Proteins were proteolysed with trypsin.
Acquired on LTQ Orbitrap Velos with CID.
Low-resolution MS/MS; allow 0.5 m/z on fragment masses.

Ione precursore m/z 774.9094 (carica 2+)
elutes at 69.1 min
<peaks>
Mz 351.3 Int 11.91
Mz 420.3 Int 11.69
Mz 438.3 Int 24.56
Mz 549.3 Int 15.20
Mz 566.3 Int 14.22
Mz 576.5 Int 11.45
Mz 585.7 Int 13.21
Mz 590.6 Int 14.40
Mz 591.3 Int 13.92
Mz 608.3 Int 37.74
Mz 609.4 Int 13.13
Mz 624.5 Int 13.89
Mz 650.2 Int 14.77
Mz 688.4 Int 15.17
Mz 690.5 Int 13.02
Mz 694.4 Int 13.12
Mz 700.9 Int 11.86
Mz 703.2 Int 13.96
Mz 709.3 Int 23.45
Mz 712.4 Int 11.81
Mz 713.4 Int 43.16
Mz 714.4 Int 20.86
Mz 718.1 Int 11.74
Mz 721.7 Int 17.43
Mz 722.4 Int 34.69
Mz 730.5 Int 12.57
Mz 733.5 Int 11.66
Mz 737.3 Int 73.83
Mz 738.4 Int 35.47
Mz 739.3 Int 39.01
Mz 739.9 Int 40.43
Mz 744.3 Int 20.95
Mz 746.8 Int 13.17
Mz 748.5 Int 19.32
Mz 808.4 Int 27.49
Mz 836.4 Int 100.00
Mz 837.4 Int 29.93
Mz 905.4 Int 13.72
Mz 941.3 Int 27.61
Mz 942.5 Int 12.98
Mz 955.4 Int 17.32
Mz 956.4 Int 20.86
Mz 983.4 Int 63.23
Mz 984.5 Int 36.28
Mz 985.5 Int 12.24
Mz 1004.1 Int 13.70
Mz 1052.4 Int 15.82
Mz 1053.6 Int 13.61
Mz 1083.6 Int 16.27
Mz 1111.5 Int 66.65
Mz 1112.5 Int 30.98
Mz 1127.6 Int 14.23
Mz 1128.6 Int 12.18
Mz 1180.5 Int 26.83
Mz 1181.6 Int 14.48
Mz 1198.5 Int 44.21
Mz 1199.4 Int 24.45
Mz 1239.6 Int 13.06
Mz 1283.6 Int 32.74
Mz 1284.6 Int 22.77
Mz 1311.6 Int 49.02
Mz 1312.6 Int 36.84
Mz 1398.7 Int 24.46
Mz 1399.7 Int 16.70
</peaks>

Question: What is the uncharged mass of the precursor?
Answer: The neutral mass is 1547.804 Da, from (m/z − 1.00728) × 2.

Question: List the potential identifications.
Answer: MR[+6.0201]QGEEVFQSLSK[+4.0251]
Confidence: 99%
Runners-up: none found

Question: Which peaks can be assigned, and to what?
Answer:
* 351.3 = y3
* 438.3 = y4
* 566.3 = y5
* 713.4 = y6
* 1127.6 = y10
* 608.3 = b5
* 737.3 = b6
* 836.4 = b7
* 983.4 = b8
* 1111.5 = b9
* 1198.5 = b10
* 1311.6 = b11
* 1398.7 = b12
* 549.3 = y5-NH3
* 591.3 = b5-NH3
* 1180.5 = b10-H2O
* 808.4 = a7
* 1083.6 = a9
* 709.3 = a6 or y12^2+
* 609.4 = b5 iso1
* 714.4 = y6 iso1
* 738.4 = b6 iso1
* 837.4 = b7 iso1
* 984.5 = b8 iso1
* 1112.5 = b9 iso1
* 1128.6 = y10 iso1
* 1181.6 = b10-H2O iso1
* 1199.4 = b10 iso1
* 1312.6 = b11 iso1
* 1399.7 = b12 iso1

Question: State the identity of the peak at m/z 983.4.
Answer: That peak, m/z 983.4, is b8: the first 8 residues (MRQGEEVF), charge 1+.

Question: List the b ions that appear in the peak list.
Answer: b5, b6, b7, b8, b9, b10, b11 and b12.